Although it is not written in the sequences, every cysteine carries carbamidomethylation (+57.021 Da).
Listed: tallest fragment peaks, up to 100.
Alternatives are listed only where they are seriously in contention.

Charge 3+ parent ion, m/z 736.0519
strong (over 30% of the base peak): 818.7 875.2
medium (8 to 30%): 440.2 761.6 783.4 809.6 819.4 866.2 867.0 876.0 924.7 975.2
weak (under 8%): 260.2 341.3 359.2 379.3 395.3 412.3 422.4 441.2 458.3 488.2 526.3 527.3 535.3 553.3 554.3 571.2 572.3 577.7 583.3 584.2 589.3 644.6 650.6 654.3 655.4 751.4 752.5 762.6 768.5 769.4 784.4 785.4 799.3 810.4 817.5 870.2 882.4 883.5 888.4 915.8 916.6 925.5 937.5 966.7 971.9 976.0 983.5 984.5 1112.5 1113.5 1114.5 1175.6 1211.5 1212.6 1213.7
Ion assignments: 751.4 is y6, 937.5 is y8 +AD, 583.3 is y10^2 +ID, 761.6 is y14^2, 818.7 is y15^2 +N, 875.2 is y16^2 +L, 924.7 is y17^2 +V, 975.2 is y18^2 +T, 359.2 is b4, 458.3 is b5 +V, 341.3 is b4-H2O, 440.2 is b5-H2O, 553.3 is b6-H2O, 809.6 is y15-H2O^2 or b16^2, 866.2 is y7 or y16-H2O^2, 441.2 is b5-H2O+i, 554.3 is b6-H2O+i
Hits: {"SGLTVLNTPGTIDADYRGEVK": "confident"}
PTMs: none
Precursor error: +2.8 ppm
Bond coverage: 8 of 20
Protein match: Deoxyuridine 5'-triphosphate nucleotidohydrolase (dut, P61906)
Protein positions: 75-95
Species: Bdellovibrio bacteriovorus
Measured neutral mass: 2205.134 Da
Order taken from the database: S1-L3, T8-T11, I12-D13, A14-D15, Y16-K21

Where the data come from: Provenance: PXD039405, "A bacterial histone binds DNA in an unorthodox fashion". Sample conditions: organism: Bdellovibrio bacteriovorus; material: cells; extract: sucrose gradient top fraction (soluble cytosolic proteins); method: LTQ Orbitrap Velos, CID, 120 min stepped gradient. Protein cleavage by trypsin. The method of fragmentation was CID. The fragment scans are low resolution (about ±0.5 m/z).